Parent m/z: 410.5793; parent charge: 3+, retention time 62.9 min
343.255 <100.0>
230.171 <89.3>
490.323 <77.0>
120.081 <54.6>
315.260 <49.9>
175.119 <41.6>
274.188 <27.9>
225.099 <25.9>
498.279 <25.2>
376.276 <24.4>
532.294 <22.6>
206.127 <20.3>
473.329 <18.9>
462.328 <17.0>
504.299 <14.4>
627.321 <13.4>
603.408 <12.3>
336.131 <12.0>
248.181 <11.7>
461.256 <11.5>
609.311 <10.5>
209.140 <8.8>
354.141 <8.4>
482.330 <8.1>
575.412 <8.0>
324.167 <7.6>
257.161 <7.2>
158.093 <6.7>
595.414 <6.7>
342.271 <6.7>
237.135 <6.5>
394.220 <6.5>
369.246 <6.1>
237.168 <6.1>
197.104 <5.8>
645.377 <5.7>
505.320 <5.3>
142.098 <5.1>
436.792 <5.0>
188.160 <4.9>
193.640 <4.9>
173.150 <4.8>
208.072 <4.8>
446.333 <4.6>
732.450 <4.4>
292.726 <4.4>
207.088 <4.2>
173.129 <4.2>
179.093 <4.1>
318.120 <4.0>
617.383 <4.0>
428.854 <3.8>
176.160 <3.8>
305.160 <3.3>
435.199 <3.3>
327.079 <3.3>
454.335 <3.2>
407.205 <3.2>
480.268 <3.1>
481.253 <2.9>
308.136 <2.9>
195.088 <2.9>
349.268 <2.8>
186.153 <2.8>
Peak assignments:
175.119  y(1) +R
274.188  y(2) +V
206.127  y(3)++ +H
498.279  y(4) +S
627.321  y(5) +E
343.255  b(1) +(tmt)-I
490.323  b(2) +F
603.408  b(3) +L
732.450  b(4) +E
158.093  y(1)-NH3
257.161  y(2)-NH3
394.220  y(3)-NH3
480.268  y(4)-H2O
481.253  y(4)-NH3
609.311  y(5)-H2O
305.160  y(5)-H2O++
315.260  a(1)
462.328  a(2)
575.412  a(3)
197.104  internal SH-CO
207.088  internal SH-H2O
209.140  internal HV-CO
225.099  internal SH
237.135  internal HV
324.167  internal SHV
336.131  internal ESH-H2O
354.141  internal ESH
120.081  immonium F
230.171  intact tag
Peptide: (tmt)-IFLESHVR, very strong, 99%
Elemental formula: C54[13C]4H93N14[15N]O14 | Precursor mass error: +2.4 ppm | Intensity explained: 74% | Cleavages seen: 7 of 7 | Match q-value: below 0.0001 | From protein: Cullin-2 (Cul2, Q9D4H8) | Protein positions: 63-70 | Observed mass: 1228.716 Da | Order not fixed by the main ion series: none

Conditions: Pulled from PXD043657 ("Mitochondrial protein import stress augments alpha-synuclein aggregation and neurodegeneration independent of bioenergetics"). In terms of species, the sample is from Mus musculus. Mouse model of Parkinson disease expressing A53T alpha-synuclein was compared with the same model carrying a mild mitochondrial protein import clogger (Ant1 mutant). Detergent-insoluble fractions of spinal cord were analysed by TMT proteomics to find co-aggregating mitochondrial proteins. Sample conditions: material: spinal cord, Triton X-100 insoluble fraction; extract: 0.5% Triton X-100 insoluble fraction. The peptides result from digestion with trypsin. Instrument used: Orbitrap Fusion Lumos.